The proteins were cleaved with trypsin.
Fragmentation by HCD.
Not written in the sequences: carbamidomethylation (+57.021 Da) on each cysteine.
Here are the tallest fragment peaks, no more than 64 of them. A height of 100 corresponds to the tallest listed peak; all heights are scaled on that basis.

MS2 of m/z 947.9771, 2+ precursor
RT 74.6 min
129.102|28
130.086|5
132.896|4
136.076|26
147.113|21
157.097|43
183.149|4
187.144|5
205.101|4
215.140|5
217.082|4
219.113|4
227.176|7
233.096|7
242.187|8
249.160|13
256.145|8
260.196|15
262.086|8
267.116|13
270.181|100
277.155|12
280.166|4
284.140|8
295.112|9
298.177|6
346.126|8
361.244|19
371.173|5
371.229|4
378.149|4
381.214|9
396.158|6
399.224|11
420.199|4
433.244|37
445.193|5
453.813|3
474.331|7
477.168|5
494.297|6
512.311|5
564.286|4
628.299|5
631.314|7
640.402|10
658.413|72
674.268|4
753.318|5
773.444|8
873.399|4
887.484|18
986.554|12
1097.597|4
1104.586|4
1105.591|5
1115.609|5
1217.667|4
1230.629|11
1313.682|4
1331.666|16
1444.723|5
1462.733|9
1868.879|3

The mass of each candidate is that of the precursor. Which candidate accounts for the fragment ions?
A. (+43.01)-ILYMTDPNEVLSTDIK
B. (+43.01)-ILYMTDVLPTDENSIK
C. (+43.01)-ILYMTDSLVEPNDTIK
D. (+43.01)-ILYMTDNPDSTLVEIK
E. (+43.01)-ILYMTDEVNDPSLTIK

The answer is E. Series b and y, matched ions: 10 for A, 10 for B, 11 for C, 10 for D and 15 for E.

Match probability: 99%
Peaks accounted for: 147.113 [y1], 260.196 [y2], 361.244 [y3], 474.331 [y4], 658.413 [y6], 773.444 [y7], 887.484 [y8], 986.554 [y9], 1115.609 [y10], 1230.629 [y11], 1331.666 [y12], 157.097 [b1], 270.181 [b2], 433.244 [b3], 564.286 [b4], 130.086 [y1-17], 640.402 [y6-18], 1097.597 [y10-18], 129.102 [a1], 242.187 [a2], 187.144 [internal LT-28], 205.101 [internal MT-28], 215.140 [internal LT], 217.082 [internal TD], 233.096 [internal MT], 249.160 [internal LY-28], 267.116 [internal YM-28], 277.155 [internal LY], 280.166 [internal PSL-18], 295.112 [internal YM], 298.177 [internal PSL], 346.126 [internal TDE], 378.149 [internal YMT-18], 396.158 [internal YMT], 399.224 [internal PSLT], 445.193 [internal TDEV], 477.168 [internal MTDE], 512.311 [internal PSLTI], 136.076 [imm(Y)]